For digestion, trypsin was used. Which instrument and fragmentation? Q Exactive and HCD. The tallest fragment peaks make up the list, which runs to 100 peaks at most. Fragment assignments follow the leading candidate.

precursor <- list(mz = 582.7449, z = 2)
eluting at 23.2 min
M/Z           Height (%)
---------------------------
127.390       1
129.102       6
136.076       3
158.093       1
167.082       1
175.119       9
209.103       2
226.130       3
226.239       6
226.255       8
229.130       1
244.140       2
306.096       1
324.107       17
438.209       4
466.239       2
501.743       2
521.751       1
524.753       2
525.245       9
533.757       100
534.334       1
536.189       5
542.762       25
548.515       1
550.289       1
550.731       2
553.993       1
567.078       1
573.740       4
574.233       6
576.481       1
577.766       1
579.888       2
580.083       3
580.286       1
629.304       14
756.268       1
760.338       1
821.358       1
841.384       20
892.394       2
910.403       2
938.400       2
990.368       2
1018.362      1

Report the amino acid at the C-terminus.
Arginine (R).

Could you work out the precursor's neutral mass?
The m/z less the proton mass (1.00728), all multiplied by 2, is 1163.475 Da.

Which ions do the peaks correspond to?
175.12 → y1
466.24 → y4
629.30 → y5
841.38 → y7
324.11 → b2
536.19 → b4
756.27 → b6
990.37 → b8
158.09 → y1-NH3
229.13 → y2-NH3
910.40 → y8-H3PO4
226.13 → b2-H3PO4
306.10 → b2-H2O
438.21 → b4-H3PO4
821.36 → b7-H3PO4
892.39 → b8-H3PO4
533.76 → prec-H3PO4 2+
573.74 → prec-H2O 2+
574.23 → prec-NH3 2+
136.08 → immonium Y

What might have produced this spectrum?
#1 RS(+79.97)PDYGYAR: 0.99

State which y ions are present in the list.
y1, y4, y5 and y7.

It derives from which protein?
Serine/arginine-rich splicing factor RSZ21 (RSZ21, O81127), residues 122 to 130; number of other genes with the same peptide: 2.

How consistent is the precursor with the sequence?
The error is -0.7 ppm relative to the theoretical m/z of 582.7453.

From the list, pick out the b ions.
b2, b4, b6 and b8.